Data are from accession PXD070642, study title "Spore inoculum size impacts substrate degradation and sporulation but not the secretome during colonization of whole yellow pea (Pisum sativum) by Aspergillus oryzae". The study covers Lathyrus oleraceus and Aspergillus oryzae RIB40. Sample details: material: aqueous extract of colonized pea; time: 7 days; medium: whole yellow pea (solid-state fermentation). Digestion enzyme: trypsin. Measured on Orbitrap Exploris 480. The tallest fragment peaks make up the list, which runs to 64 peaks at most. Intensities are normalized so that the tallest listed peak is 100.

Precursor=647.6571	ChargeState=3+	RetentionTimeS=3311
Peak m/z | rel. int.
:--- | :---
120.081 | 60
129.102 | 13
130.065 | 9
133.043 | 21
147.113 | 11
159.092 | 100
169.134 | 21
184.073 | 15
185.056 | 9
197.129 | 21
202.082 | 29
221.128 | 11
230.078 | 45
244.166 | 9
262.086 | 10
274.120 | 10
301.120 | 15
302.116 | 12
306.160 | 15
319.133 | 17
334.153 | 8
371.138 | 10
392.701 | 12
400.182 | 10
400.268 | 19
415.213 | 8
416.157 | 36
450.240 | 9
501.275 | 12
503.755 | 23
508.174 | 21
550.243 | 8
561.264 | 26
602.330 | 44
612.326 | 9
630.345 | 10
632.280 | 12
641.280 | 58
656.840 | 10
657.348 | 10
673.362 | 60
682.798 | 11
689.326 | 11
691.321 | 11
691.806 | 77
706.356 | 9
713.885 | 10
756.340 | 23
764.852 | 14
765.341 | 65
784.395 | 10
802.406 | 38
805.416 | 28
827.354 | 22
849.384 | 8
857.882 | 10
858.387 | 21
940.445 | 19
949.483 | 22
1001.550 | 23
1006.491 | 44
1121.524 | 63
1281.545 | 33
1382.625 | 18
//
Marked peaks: y1 +K 147.113, y3 +TW[Oxidation] 450.240, y5 +QQ 706.356, y6 +V 805.416, y8 +PV 1001.550, y8²⁺ 501.275, b9 827.354, b10 +L 940.445, y1-H2O 129.102, y4-NH3 561.264, y5-NH3 689.326, imm. C(cam) 133.043, imm. W 159.092
Peptide call: GSC[Carbamidomethyl]SAGHGILPVVQQTW[Oxidation]K (tentative, 40%)
Precursor neutral mass: 1939.949 Da